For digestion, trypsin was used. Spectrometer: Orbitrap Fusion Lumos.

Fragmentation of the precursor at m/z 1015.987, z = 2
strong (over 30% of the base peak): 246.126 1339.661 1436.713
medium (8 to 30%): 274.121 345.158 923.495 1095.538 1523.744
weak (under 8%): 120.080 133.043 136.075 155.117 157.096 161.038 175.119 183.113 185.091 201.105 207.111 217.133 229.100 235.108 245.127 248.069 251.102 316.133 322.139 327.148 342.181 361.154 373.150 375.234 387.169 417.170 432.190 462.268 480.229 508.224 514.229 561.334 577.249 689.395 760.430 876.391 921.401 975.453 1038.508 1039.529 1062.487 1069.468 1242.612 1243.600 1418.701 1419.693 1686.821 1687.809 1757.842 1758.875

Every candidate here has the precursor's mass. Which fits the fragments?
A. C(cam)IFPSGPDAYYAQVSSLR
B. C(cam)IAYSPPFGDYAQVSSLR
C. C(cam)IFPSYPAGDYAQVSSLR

B, sequence C(cam)IAYSPPFGDYAQVSSLR.

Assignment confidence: confident
Fragment matches: y1+ 175.119; y3+ 375.234; y4+ 462.268; y5+ 561.334; y6+ 689.395; y7+ 760.430; y8+ 923.495; y9+ 1038.508; y10+ 1095.538; y11+ 1242.612; y12+ 1339.661; y13+ 1436.713; y14+ 1523.744; y15+ 1686.821; y16+ 1757.842; b2+ 274.121; b3+ 345.158; b4+ 508.224; y13-H2O+ 1418.701; y13-NH3+ 1419.693; b3-H2O+ 327.148; b5-H2O+ 577.249; a1+ 133.043; a2+ 246.126; a4+ 480.229; SP-CO internal 157.096; SP internal 185.091; AY-CO internal 207.111; PF-CO internal 217.133; AY internal 235.108; PF internal 245.127; YS internal 251.102; AYS internal 322.139; PPF internal 342.181; PPFGD internal 514.229; immonium F 120.080; immonium Y 136.075